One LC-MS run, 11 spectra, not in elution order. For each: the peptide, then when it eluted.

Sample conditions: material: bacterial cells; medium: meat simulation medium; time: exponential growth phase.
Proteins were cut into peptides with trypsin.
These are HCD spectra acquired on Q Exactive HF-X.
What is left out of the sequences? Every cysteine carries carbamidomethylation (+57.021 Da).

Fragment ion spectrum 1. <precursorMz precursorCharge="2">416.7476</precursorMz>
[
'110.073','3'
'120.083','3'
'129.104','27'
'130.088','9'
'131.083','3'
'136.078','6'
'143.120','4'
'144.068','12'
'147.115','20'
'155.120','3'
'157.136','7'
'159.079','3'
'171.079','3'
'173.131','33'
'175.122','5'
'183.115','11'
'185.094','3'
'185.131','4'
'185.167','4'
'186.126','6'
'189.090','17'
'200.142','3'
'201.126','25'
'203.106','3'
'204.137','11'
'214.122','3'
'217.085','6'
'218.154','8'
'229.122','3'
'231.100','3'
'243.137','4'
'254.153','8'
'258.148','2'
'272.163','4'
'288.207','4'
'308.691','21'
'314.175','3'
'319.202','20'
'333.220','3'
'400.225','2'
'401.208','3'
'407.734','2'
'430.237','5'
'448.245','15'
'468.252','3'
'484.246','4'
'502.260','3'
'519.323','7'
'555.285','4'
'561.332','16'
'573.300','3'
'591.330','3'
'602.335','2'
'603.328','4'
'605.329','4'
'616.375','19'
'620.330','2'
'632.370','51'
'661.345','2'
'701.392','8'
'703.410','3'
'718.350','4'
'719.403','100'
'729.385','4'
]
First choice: ISAIETAK 99%
Fragment ions: 129.104 y1-H2O, 130.088 y1-NH3, 131.083 int(SA-CO), 147.115 y1, 157.136 int(AI-CO), 159.079 int(SA), 173.131 a2, 183.115 b2-H2O, 185.131 int(AI), 200.142 y2-H2O, 201.126 b2, 203.106 int(ET-CO), 218.154 y2, 231.100 int(ET), 243.137 int(IE), 254.153 b3-H2O, 272.163 b3, 314.175 int(AIE), 319.202 y3, 401.208 int(SAIE), 430.237 y4-H2O, 448.245 y4, 561.332 y5, 632.370 y6, 701.392 y7-H2O, 719.403 y7
RT: 29.7 min

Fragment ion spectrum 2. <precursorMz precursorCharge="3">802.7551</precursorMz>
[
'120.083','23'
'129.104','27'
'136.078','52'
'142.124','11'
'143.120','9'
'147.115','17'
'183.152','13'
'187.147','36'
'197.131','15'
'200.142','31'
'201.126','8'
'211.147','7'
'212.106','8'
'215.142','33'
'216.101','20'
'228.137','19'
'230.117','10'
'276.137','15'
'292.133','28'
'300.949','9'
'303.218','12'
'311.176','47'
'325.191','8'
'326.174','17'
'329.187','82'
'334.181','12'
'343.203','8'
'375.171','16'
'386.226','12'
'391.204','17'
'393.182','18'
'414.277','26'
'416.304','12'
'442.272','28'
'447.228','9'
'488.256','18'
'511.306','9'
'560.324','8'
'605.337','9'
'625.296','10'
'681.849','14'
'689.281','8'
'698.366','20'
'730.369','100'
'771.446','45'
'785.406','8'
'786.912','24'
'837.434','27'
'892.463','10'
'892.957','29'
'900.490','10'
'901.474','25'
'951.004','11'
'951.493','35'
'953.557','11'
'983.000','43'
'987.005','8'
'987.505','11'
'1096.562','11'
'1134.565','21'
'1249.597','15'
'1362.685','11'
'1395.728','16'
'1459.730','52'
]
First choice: LTNLYQTLPIDSM(ox)EPEEIRK 99%
Fragment ions: 129.104 y1-H2O, 136.078 Imm-Y, 147.115 y1, 183.152 int(LP-CO), 187.147 a2, 197.131 b2-H2O, 200.142 y3-NH3++, 211.147 int(LP), 212.106 int(QT-H2O), 215.142 b2, 216.101 int(TN), 228.137 int(NL), 230.117 int(QT), 292.133 int(YQ), 303.218 y2, 311.176 b3-H2O, 325.191 int(QTL-H2O), 326.174 int(PID), 329.187 b3, 343.203 int(QTL), 375.171 int(YQT-H2O), 386.226 y6++, 391.204 int(NLY), 393.182 int(YQT), 414.277 a4, 416.304 y3, 442.272 b4, 605.337 b5, 625.296 y10++, 698.366 y12-CH4SO++, 730.369 y12++, 771.446 y6, 786.912 y13++, 837.434 y14++, 892.463 y15-H2O++, 892.957 y15-NH3++, 900.490 y7, 901.474 y15++, 951.004 y16-CH4SO++, 983.000 y16++, 1096.562 y18++, 1134.565 y9, 1249.597 y10, 1362.685 y11, 1395.728 y12-CH4SO, 1459.730 y12
RT: 50.3 min

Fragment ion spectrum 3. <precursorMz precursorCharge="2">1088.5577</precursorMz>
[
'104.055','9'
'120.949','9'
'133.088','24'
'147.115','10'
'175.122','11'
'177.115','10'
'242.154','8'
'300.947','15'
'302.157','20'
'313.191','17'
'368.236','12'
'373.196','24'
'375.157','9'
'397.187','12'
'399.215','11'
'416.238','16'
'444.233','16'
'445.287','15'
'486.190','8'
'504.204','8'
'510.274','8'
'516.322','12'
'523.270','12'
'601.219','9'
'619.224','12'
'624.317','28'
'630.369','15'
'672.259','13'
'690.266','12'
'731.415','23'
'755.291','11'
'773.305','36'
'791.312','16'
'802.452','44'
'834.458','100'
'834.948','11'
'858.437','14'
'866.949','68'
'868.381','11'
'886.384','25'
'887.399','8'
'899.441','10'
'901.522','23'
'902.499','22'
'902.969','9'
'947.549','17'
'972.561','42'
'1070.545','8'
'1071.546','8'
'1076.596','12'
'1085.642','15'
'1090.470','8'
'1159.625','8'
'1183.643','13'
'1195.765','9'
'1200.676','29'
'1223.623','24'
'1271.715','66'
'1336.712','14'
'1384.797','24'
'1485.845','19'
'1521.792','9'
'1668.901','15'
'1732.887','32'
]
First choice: GLMAAPNGQIM(ox)ELPITSNFR 90%
Fragment ions: 104.055 Imm-M, 175.122 y1, 302.157 b3, 373.196 b4, 397.187 int(PNGQ), 416.238 a5, 444.233 b5, 510.274 int(PNGQI), 523.270 y4, 624.317 y5, 834.458 y7, 834.948 y15-CH4SO++, 858.437 y15-NH3++, 866.949 y15++, 947.549 y8, 1076.596 y9, 1159.625 y10-CH4SO, 1223.623 y10, 1336.712 y11, 1521.792 y13, 1668.901 y15-CH4SO, 1732.887 y15
Further peaks fit a co-eluting peptide: SGETEDATIADIAVATNAGQIK, 2+, precursor 1088.04. Ions: 147.115 y1, 375.157 b4, 504.204 b5, 516.322 y5, 630.369 y6, 690.266 b7, 731.415 y7, 791.312 b8, 802.452 y8, 901.522 y9, 972.561 y10, 1085.642 y11, 1090.470 b11, 1200.676 y12, 1271.715 y13, 1384.797 y14, 1485.845 y15
RT: 56.1 min

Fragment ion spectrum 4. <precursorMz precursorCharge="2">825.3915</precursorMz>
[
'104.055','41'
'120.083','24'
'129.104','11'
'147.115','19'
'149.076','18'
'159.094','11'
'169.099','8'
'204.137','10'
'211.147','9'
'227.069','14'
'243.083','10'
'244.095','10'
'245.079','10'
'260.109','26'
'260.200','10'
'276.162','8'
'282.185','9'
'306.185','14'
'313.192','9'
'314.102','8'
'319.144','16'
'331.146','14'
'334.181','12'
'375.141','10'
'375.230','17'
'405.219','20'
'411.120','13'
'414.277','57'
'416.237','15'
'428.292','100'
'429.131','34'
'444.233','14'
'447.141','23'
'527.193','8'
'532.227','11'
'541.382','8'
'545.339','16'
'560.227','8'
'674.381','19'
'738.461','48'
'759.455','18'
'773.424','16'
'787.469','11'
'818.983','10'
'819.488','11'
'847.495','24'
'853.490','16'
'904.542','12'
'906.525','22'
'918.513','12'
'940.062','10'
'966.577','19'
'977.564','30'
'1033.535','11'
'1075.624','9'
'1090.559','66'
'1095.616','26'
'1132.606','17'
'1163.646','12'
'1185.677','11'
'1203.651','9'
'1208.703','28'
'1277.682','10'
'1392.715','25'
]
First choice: EDSDIGDMIEGLVEK 99%
Fragment ions: 104.055 Imm-M, 129.104 y1-H2O, 147.115 y1, 227.069 b2-H2O, 245.079 b2, 276.162 y2, 314.102 b3-H2O, 375.230 y3, 429.131 b4-H2O, 447.141 b4, 545.339 y5, 560.227 b5, 674.381 y6, 787.469 y7, 918.513 y8, 1033.535 y9, 1090.559 y10, 1203.651 y11
RT: 61.7 min

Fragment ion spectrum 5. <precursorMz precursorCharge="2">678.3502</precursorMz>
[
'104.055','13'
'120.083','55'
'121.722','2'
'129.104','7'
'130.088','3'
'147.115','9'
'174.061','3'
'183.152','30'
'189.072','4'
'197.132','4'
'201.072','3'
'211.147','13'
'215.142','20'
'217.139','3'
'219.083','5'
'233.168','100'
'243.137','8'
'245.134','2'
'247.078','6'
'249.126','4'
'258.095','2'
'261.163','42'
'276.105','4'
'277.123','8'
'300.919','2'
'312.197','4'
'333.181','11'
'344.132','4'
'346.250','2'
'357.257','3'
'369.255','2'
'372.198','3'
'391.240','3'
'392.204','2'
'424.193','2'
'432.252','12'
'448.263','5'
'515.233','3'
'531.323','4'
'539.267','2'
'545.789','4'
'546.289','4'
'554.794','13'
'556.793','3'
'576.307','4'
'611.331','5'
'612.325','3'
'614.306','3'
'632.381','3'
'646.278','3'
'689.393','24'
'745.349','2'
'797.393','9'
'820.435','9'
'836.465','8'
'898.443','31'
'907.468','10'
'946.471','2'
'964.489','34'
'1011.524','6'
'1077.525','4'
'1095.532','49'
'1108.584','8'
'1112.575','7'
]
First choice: FIMGSMGTVVGEK 99%
Fragment ions: 104.055 Imm-M, 120.083 Imm-F, 129.104 y1-H2O, 130.088 y1-NH3, 147.115 y1, 189.072 int(MG), 201.072 int(SM-H2O), 217.139 int(IM-CO), 219.083 int(SM), 233.168 a2, 245.134 int(IM), 258.095 int(MGS-H2O), 261.163 b2, 276.105 int(MGS), 333.181 y3, 392.204 b3, 432.252 y4, 531.323 y5, 539.267 y11-H2O++, 689.393 y7, 820.435 y8, 907.468 y9, 946.471 y10-H2O, 964.489 y10, 1077.525 y11-H2O, 1095.532 y11
Further peaks fit a co-eluting peptide: EIFEFIDDAKK, 2+, precursor 677.86. Ions: 243.137 b2, 346.250 y3, 576.307 y5, 836.465 y7, 1112.575 y9
RT: 50.4 min

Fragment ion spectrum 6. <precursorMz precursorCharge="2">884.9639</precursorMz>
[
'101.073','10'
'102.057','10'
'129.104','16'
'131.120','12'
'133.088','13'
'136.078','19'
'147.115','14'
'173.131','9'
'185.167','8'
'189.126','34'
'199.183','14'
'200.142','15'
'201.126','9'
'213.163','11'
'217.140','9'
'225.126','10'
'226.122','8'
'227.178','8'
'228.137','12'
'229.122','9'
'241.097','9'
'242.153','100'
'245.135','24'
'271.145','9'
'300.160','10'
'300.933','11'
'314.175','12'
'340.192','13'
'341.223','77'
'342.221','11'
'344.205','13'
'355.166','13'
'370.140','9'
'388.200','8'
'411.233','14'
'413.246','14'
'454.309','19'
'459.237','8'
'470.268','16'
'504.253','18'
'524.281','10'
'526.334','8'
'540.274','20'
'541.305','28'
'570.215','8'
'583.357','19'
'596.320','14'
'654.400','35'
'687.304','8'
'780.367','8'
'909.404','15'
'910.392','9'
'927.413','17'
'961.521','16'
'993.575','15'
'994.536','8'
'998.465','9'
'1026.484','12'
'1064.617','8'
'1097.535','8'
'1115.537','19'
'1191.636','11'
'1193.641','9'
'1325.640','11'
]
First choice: LQVIEAPLEAENGSEVA 99%
Fragment ions: 101.073 Imm-Q, 102.057 Imm-E, 189.126 y2, 225.126 b2-NH3, 242.153 b2, 300.160 y3-H2O, 314.175 int(IEA), 340.192 int(PLE), 341.223 b3, 411.233 int(IEAP), 413.246 int(VIEA), 454.309 b4, 470.268 int(QVIE), 540.274 int(PLEAE), 583.357 b5, 687.304 y7-H2O, 993.575 b9, 1064.617 b10, 1097.535 y11-H2O, 1115.537 y11
RT: 54.9 min

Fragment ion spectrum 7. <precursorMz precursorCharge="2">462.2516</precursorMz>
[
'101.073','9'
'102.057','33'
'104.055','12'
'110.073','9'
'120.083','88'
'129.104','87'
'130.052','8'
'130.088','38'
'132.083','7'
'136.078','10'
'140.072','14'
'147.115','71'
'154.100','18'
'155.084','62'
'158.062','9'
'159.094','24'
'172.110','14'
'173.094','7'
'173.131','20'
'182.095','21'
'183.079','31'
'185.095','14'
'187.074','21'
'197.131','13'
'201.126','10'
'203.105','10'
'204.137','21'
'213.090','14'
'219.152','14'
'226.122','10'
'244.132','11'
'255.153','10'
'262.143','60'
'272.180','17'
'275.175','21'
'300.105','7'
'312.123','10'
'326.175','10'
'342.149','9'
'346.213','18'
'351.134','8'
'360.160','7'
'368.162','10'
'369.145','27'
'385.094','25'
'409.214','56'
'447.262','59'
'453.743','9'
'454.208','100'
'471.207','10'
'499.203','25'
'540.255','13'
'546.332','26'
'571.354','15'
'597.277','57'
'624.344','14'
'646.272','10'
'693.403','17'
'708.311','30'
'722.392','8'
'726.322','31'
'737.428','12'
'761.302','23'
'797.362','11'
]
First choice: ETFVTAAGK 99%
Fragment ions: 102.057 a1, 120.083 Imm-F, 129.104 y1-H2O, 130.088 y1-NH3, 147.115 y1, 203.105 a2, 204.137 y2, 213.090 b2-H2O, 226.122 int(TAA-H2O), 244.132 int(TAA), 275.175 y3, 346.213 y4, 360.160 b3-H2O, 447.262 y5, 546.332 y6, 693.403 y7
Further peaks fit a co-eluting peptide: QAEGMFDK, 2+, precursor 463.21. Ions: 262.143 y2, 409.214 y3, 540.255 y4, 597.277 y5, 726.322 y6, 797.362 y7
RT: 32.6 min

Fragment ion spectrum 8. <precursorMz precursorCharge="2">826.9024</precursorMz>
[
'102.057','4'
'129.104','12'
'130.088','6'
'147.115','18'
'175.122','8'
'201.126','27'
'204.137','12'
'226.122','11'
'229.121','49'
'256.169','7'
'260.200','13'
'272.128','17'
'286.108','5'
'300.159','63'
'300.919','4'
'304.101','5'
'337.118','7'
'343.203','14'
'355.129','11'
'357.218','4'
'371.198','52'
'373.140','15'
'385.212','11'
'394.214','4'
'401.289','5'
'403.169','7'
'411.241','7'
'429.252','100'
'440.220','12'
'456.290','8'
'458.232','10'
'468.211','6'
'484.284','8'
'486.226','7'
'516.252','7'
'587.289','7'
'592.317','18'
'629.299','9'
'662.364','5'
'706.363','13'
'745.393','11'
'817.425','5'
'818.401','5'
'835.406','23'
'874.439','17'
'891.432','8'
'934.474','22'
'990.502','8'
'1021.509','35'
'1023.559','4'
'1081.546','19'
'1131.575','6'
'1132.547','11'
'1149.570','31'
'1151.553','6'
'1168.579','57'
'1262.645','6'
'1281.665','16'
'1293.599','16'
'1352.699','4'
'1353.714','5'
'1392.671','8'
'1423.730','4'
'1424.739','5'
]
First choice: ESSSIQFENDDLLR 99%
Fragment ions: 102.057 a1, 175.122 y1, 286.108 b3-H2O, 373.140 b4-H2O, 401.289 y3, 486.226 b5-H2O, 745.393 y6, 874.439 y7, 1021.509 y8, 1132.547 y9-NH3, 1149.570 y9, 1262.645 y10
Further peaks fit a co-eluting peptide: VEAAISFVENYPQGK, 2+, precursor 826.43. Ions: 147.115 y1, 204.137 y2, 229.121 b2, 300.159 b3, 371.198 b4, 429.252 y4, 484.284 b5, 592.317 y5, 706.363 y6, 835.406 y7, 934.474 y8, 1081.546 y9, 1168.579 y10, 1281.665 y11, 1352.699 y12
RT: 50.4 min

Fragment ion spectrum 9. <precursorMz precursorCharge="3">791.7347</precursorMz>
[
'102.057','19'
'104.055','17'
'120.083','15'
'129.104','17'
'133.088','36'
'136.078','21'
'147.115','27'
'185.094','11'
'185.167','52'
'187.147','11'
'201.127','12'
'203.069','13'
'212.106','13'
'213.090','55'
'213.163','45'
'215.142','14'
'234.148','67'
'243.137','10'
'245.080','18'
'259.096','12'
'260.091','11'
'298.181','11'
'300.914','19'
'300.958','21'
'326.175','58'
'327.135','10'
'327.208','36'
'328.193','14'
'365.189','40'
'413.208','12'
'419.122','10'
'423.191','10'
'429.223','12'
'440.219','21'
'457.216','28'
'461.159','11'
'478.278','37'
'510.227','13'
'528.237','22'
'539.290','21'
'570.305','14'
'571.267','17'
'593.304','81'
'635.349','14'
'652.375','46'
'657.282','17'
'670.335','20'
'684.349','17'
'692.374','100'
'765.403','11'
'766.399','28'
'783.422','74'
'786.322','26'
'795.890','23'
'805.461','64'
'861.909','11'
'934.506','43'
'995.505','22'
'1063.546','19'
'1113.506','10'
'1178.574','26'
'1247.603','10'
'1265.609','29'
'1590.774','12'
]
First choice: IVNPDLMPDLSDEELVDLMSK 99%
Fragment ions: 102.057 Imm-E, 104.055 Imm-M, 129.104 y1-H2O, 147.115 y1, 185.094 int(PD-CO), 185.167 a2, 201.127 int(LS), 203.069 int(SD), 212.106 int(NP), 213.090 int(PD), 213.163 b2, 215.142 int(EL-CO), 234.148 y2, 243.137 int(EL), 245.080 int(DE), 259.096 int(EE), 326.175 int(PDL), 327.135 int(NPD), 327.208 b3, 328.193 int(LVD), 365.189 y3, 413.208 int(PDLS), 440.219 int(NPDL), 457.216 int(PDLM), 461.159 int(SDEE), 478.278 y4, 528.237 int(PDLSD), 539.290 b5, 593.304 y5, 635.349 b6-NH3, 652.375 b6, 657.282 int(PDLSDE), 692.374 y6, 765.403 b7-H2O, 766.399 b7-NH3, 783.422 b7, 795.890 y14++, 805.461 y7, 934.506 y8, 995.505 b9, 1063.546 y9, 1178.574 y10, 1247.603 y11-H2O, 1265.609 y11, 1590.774 y14
RT: 64.7 min

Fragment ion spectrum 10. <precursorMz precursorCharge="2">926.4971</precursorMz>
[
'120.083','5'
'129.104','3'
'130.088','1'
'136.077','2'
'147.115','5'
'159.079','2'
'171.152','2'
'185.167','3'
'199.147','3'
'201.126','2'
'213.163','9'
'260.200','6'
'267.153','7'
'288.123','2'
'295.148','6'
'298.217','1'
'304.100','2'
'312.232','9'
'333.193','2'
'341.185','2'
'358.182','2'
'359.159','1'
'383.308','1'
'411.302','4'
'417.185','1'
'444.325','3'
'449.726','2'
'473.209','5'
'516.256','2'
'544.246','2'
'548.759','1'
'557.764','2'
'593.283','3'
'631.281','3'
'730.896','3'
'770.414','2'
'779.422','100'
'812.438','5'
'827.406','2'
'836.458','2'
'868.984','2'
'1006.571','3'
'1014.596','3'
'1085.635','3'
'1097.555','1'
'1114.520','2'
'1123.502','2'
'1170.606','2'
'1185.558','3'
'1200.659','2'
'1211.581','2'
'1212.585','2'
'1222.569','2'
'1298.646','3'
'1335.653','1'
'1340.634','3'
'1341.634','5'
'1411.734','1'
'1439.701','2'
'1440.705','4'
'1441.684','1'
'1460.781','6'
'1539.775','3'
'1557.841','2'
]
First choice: FFPPYDASPVATDAILK 99%
Fragment ions: 120.083 Imm-F, 129.104 y1-H2O, 130.088 y1-NH3, 136.077 Imm-Y, 147.115 y1, 159.079 int(AS), 260.200 y2, 267.153 a2, 288.123 int(ATD), 295.148 b2, 298.217 int(AIL), 358.182 int(PPY), 359.159 int(ATDA), 444.325 y4, 473.209 int(PPYD), 544.246 int(PPYDA), 631.281 int(PPYDAS), 730.896 y14++, 770.414 y15-H2O++, 779.422 y15++, 1014.596 y10, 1085.635 y11, 1200.659 y12, 1460.781 y14, 1557.841 y15
RT: 58.1 min

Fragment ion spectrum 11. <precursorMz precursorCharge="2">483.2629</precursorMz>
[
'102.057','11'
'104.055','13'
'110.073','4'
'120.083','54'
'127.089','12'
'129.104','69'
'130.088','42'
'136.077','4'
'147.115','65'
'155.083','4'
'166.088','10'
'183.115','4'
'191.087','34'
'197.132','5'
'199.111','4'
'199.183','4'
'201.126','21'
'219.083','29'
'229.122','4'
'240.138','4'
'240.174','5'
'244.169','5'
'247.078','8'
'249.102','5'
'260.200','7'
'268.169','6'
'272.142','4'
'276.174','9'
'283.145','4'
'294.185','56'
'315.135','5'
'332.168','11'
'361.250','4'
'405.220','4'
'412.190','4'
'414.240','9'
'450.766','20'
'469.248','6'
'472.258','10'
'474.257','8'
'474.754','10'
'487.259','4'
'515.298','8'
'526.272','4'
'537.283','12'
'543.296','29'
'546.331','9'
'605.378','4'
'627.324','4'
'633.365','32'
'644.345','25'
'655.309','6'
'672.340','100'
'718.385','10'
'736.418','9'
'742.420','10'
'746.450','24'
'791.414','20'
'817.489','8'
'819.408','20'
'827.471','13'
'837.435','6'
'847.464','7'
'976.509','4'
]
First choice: RDSLAEFK 99%
Fragment ions: 102.057 Imm-E, 120.083 Imm-F, 129.104 y1-H2O, 130.088 y1-NH3, 147.115 y1, 183.115 int(SL-H2O), 201.126 int(SL), 272.142 b2, 276.174 y2-H2O, 294.185 y2, 405.220 y3-H2O, 472.258 b4, 474.257 precursor-H2O++, 474.754 precursor-NH3++, 515.298 a5, 526.272 b5-NH3, 543.296 b5, 644.345 a6, 655.309 b6-NH3, 672.340 b6, 791.414 a7, 819.408 b7
RT: 33.1 min